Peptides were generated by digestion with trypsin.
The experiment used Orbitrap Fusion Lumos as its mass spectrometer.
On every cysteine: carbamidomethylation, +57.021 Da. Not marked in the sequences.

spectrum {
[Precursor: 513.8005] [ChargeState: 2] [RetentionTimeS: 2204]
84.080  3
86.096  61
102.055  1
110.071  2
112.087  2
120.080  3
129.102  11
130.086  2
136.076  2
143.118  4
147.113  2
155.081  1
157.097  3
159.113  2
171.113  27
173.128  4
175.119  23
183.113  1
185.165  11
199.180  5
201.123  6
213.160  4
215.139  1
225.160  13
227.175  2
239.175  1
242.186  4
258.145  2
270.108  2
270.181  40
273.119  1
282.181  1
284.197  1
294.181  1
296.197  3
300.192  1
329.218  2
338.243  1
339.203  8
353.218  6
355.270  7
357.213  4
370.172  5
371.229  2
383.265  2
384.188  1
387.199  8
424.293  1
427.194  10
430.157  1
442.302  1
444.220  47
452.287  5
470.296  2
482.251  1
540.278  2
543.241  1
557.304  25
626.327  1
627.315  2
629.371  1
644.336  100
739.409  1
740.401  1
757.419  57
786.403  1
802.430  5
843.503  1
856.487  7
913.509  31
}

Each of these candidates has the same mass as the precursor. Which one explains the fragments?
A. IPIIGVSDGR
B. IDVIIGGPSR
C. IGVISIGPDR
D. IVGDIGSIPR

IGVISIGPDR, option C. Match counts for b and y ions: 2 for A, 2 for B, 12 for C and 5 for D.

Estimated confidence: very strong
Labelled peaks: y1 = 175.119, y3 = 387.199, y4 = 444.220, y5 = 557.304, y6 = 644.336, y7 = 757.419, y8 = 856.487, y9 = 913.509, b2 = 171.113, b3 = 270.181, b4 = 383.265, b5 = 470.296, y2-NH3 = 273.119, y3-NH3 = 370.172, y4-NH3 = 427.194, y5-NH3 = 540.278, y6-H2O = 626.327, y6-NH3 = 627.315, y7-H2O = 739.409, b5-H2O = 452.287, a2 = 143.118, a3 = 242.186, a4 = 355.270, a5 = 442.302, internal GV-CO = 129.102, internal GP = 155.081, internal GV = 157.097, internal IS-CO = 173.128, internal IS-H2O = 183.113, internal VI-CO = 185.165, internal IS = 201.123, internal VI = 213.160, internal SIG = 258.145, internal GPD = 270.108, internal VIS-H2O = 282.181, internal VIS = 300.192, internal GVIS = 357.213, internal ISIG = 371.229, immonium L/I = 86.096, immonium R-NH3 = 112.087